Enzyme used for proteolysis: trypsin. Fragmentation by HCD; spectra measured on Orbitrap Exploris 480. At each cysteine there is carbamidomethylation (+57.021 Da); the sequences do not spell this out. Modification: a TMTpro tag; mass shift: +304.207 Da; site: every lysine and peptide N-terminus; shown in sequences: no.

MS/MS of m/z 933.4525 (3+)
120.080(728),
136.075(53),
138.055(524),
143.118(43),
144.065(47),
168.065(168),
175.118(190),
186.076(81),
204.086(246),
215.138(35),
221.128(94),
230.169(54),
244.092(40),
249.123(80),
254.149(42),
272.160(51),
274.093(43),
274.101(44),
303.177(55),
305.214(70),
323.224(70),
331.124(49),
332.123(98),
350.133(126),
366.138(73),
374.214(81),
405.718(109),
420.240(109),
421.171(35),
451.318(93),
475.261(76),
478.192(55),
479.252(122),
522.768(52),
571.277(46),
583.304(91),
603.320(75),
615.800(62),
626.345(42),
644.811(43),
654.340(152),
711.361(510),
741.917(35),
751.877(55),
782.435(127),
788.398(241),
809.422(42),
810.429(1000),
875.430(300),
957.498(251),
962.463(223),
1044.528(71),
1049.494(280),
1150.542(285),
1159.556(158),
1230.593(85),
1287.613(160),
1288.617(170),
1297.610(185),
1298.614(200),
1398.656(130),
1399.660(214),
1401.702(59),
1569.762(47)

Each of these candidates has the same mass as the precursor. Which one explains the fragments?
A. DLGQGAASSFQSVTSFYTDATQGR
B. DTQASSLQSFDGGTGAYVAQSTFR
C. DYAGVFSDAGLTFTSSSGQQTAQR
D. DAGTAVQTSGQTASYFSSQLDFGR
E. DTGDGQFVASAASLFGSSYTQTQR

C, peptide DYAGVFSDAGLTFTSSSGQQTAQR. Compare the matched b and y ions: 2 for A, 2 for B, 22 for C, 2 for D and 4 for E.

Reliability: almost certain, 99%
Assignments: 120.08 -> imm F; 136.08 -> imm Y; 175.12 -> y1; 215.14 -> internal-LT; 221.13 -> internal-TF-CO; 244.09 -> internal-DAG; 249.12 -> internal-TF; 254.15 -> internal-GLT-H2O; 272.16 -> internal-GLT; 274.10 -> internal-SDA; 303.18 -> y2; 305.21 -> whole tag; 331.12 -> internal-SDAG; 332.12 -> internal-FSD-H2O; 350.13 -> internal-FSD; 374.21 -> y3; 420.24 -> b1; 421.17 -> internal-FSDA; 475.26 -> y4; 583.30 -> b2; 603.32 -> y5; 626.35 -> a3; 654.34 -> b3; 711.36 -> b4; 782.44 -> a5; 788.40 -> y7; 810.43 -> b5; 875.43 -> y8; 957.50 -> b6; 962.46 -> y9; 1044.53 -> b7; 1049.49 -> y10; 1150.54 -> y11; 1159.56 -> b8; 1230.59 -> b9; 1287.61 -> b10; 1288.62 -> b10 iso1; 1297.61 -> y12; 1298.61 -> y12 iso1; 1398.66 -> y13; 1399.66 -> y13 iso1